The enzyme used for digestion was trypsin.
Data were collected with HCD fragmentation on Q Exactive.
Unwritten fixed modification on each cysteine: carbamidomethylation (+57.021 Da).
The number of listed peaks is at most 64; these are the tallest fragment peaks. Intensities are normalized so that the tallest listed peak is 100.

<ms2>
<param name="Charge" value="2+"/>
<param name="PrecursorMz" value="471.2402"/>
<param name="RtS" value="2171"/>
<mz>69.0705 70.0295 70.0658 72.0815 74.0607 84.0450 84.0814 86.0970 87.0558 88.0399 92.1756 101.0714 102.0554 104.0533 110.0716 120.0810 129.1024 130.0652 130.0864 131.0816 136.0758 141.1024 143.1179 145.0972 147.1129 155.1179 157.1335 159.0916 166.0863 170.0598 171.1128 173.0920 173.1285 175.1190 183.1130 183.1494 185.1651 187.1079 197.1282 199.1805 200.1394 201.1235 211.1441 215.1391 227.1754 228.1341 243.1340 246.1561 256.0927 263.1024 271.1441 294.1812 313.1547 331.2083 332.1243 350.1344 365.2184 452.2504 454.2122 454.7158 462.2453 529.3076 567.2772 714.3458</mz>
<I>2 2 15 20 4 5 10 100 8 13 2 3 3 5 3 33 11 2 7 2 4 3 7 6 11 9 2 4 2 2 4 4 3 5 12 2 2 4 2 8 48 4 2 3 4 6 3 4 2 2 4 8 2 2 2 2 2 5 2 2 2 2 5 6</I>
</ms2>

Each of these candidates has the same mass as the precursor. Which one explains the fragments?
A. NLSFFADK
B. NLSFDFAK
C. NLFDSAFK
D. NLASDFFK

Answer: C (NLFDSAFK). The counts of b and y ions that match are 3 for A, 4 for B, 7 for C and 4 for D.

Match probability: 99%
Matched peaks:
147.11 y1
294.18 y2
365.22 y3
452.25 y4
567.28 y5
714.35 y6
228.13 b2
129.10 y1-H2O
130.09 y1-NH3
87.06 a1
200.14 a2
263.10 internal FD
332.12 internal FDS-H2O
350.13 internal FDS
84.08 K-NH3 immonium
86.10 L/I immonium
88.04 D immonium
120.08 F immonium